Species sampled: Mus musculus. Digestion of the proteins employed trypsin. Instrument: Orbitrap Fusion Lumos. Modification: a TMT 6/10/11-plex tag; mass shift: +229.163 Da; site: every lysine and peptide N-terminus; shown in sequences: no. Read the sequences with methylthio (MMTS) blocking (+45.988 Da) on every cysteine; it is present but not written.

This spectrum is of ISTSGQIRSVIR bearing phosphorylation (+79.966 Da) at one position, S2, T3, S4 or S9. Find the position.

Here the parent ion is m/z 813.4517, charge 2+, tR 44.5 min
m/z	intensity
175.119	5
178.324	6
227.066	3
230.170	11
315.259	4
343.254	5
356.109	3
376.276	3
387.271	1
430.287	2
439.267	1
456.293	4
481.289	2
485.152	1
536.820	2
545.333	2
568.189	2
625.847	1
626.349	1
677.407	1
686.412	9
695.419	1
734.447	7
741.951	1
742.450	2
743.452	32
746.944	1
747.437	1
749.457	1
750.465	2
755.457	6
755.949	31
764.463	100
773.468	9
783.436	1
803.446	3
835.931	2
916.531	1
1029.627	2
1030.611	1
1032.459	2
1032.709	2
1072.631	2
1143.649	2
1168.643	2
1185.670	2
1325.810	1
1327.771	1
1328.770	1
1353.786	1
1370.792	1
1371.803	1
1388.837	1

Compatible with b8++ at 536.820, b6+ at 803.446 and b8+ at 1072.631: S9. Not compatible: S4. The assignment to S9 agrees with b8++ at 536.820, b6+ at 803.446 and b8+ at 1072.631, while the assignment to T3 does not. It is S9, and not S2, that fits b2+ at 430.287, b6+ at 803.446 and b8+ at 1072.631. Result: site S9, ISTSGQIRS[Phospho]VIR.

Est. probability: 0.99
Explained peaks:
- y1+, 175.119
- y3+, 387.271
- b1+, 343.254
- b2+, 430.287
- b6+, 803.446
- b7+, 916.531
- b8+, 1072.631
- b8++, 536.820
- y4-H3PO4+, 456.293
- y11-H3PO4+, 1185.670
- b11-H3PO4++, 677.407
- a1+, 315.259
- precursor-H3PO4++, 764.463
- whole tag, 230.170